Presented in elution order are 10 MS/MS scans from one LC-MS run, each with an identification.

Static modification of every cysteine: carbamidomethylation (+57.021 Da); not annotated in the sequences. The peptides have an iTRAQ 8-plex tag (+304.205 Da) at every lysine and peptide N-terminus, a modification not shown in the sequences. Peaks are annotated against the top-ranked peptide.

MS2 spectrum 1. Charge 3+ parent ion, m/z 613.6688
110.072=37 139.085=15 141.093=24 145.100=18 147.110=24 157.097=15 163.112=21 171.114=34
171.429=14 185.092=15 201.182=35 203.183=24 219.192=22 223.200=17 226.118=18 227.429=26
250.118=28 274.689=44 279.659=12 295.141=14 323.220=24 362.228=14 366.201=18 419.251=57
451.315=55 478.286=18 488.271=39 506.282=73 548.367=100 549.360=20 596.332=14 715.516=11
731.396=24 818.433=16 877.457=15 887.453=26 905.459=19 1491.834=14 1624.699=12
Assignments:
  548.367 y2
  506.282 b2
  419.251 b1
  451.315 y1
  274.689 y2++
  488.271 b2-H2O
  887.453 b6-H2O
  731.396 b4
  905.459 b6
  226.118 PQ internal
  478.286 a2
  818.433 b5
  877.457 a6
  185.092 SP internal
  157.097 SP-CO internal
Candidate: NSPQSSPTSTPK (prob. 0.99)

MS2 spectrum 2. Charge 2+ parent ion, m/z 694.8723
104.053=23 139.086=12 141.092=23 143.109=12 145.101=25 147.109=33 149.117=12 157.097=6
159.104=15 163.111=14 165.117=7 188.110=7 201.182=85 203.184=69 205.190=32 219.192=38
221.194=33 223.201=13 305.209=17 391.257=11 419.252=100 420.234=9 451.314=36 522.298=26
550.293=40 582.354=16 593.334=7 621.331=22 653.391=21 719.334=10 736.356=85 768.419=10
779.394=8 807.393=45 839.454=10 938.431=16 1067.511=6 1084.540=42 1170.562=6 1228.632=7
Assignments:
  419.252 b1
  736.356 b4
  807.393 b5
  550.293 b2
  451.314 y1
  522.298 a2
  104.053 imm M
  621.331 b3
  653.391 y3
  305.209 intact tag
  582.354 y2
  938.431 b6
  391.257 a1
  839.454 y5
  719.334 b4-NH3
  768.419 y4
  420.234 y5++
  779.394 a5
  593.334 a3
Candidate: NMADAMK (prob. 0.99)

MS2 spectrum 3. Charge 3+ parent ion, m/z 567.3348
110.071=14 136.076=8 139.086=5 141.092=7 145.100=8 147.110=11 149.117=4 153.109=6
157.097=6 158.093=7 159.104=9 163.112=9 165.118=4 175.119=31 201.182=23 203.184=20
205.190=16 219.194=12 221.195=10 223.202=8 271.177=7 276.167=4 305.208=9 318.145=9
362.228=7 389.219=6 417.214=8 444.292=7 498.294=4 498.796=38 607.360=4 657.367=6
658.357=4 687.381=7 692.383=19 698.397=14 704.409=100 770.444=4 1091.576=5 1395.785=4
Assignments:
  704.409 y6
  498.796 b4++
  175.119 y1
  698.397 b8-NH3++
  318.145 PYG internal
  417.214 PYGV internal
  136.076 imm Y
  362.228 b1
  444.292 y4
  158.093 y1-NH3
  271.177 y2-NH3
  687.381 y6-NH3
  657.367 b7++
  157.097 GV internal
  1395.785 b8-NH3
  607.360 y5
Candidate: GKSDPYGVIR (prob. 0.99)

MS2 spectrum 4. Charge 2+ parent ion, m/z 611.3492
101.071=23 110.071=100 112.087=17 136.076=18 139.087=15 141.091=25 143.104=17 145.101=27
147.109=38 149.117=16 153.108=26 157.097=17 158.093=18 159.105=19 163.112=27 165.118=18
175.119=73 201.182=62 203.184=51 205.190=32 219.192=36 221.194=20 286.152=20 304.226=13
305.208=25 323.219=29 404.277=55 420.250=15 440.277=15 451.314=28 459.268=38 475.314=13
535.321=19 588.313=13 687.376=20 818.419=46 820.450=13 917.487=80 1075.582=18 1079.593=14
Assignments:
  175.119 y1
  404.277 b1
  818.419 y8
  459.268 y5
  286.152 y3-NH3
  687.376 y7
  535.321 b2
  158.093 y1-NH3
  112.087 imm R-NH3
  820.450 b5
  588.313 y6
Candidate: VMVEGVGAR (prob. 0.99)

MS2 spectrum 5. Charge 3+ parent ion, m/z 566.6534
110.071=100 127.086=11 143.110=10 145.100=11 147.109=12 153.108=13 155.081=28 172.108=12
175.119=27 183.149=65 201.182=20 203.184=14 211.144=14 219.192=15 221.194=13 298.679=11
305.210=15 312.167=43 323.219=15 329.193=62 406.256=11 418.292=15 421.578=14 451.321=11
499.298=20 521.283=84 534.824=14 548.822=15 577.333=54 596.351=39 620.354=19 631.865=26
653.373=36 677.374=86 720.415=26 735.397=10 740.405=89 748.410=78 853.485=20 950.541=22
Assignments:
  740.405 y8
  677.374 b4
  521.283 b2
  748.410 b5
  183.149 PI-CO internal
  329.193 y3
  312.167 y3-NH3
  596.351 y6
  653.373 y7
  155.081 GP internal
  175.119 y1
  720.415 a5
  950.541 y10
  499.298 y5
  853.485 y9
  620.354 b3
  305.210 intact tag
  211.144 PI internal
  298.679 y6++
  406.256 b1
  127.086 GP-CO internal
Candidate: TDVGAPISGPGIPGR (prob. 0.99)

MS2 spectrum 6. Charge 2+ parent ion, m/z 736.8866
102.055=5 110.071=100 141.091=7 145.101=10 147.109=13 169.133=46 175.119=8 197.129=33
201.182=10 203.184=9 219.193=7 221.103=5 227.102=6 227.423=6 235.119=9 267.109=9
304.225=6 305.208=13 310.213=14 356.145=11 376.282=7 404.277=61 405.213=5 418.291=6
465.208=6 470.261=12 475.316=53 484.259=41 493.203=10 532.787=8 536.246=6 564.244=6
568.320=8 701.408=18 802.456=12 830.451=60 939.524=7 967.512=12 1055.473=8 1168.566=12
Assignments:
  175.119 y1
  1055.473 y8
  939.524 b5
  418.291 b1
  405.213 y3
  102.055 imm E
Candidate: LYQVMETER (prob. 0.90)

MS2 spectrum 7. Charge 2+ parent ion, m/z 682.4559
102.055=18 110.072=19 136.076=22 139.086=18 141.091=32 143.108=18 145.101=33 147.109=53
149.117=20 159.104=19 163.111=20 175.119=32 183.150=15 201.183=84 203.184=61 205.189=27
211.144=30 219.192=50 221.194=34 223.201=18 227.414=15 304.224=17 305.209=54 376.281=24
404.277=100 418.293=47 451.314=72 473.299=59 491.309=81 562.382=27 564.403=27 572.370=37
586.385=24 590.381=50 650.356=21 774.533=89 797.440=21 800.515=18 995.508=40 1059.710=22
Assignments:
  404.277 b1
  774.533 y4
  491.309 b2
  451.314 y1
  473.299 b2-H2O
  305.209 intact tag
  590.381 b3
  572.370 b3-H2O
  562.382 a3
  564.403 y2
  376.281 a1
  800.515 b5
Candidate: VSVPLLK (prob. 0.95)

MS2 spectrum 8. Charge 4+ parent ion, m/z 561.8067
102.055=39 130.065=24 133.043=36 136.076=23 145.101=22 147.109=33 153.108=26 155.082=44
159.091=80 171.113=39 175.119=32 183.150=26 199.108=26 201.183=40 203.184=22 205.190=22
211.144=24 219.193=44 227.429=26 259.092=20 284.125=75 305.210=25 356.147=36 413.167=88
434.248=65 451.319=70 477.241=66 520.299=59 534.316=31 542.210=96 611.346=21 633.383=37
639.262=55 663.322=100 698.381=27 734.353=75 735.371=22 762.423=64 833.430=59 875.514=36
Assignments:
  451.319 y1
  762.423 b4
  520.299 b2
  102.055 imm E
  633.383 b3
  133.043 imm C(cam)
  875.514 b5
  698.381 y3
  305.210 intact tag
  611.346 y2
Candidate: SQLELLISPTCSCK (prob. 0.99)

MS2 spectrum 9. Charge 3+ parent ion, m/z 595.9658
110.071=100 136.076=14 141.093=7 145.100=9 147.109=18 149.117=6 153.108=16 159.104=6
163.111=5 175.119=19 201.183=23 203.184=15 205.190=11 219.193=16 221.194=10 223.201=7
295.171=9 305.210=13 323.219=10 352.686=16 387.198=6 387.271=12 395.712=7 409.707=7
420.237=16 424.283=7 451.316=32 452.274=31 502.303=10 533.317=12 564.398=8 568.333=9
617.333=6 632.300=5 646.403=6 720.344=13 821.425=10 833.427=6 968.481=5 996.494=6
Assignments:
  110.071 imm H
  452.274 b1
  175.119 y1
  352.686 b3++
  305.210 intact tag
  387.271 y3
  821.425 y7
  502.303 y4
  295.171 b2++
  424.283 a1
  409.707 b4++
  617.333 y5
  968.481 y8
Candidate: FHDNFGFDDLVR (prob. 0.99)

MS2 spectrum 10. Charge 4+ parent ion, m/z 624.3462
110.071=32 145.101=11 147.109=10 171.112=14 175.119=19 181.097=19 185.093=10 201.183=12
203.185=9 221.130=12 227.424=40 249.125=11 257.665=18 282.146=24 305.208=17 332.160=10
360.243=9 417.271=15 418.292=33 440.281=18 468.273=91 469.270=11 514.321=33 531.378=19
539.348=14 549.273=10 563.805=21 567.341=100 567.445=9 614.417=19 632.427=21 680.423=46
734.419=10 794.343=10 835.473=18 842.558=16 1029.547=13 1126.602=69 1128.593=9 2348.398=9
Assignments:
  567.341 b2
  468.273 b1
  1126.602 y10
  680.423 b3
  110.071 imm H
  563.805 y10++
  175.119 y1
  440.281 a1
  835.473 y7
  539.348 a2
  1029.547 y9
  221.130 TF-CO internal
  249.125 TF internal
  734.419 y6
Candidate: YVIIPTTFEPGHTGEFLLR (prob. 0.90)

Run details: This one is from Capra hircus. Sample details: strain: Anhui white goat; material: ovary; itraq mix: prepubertal and pubertal ovaries. Proteolysis: trypsin. The instrument used was Q Exactive HF.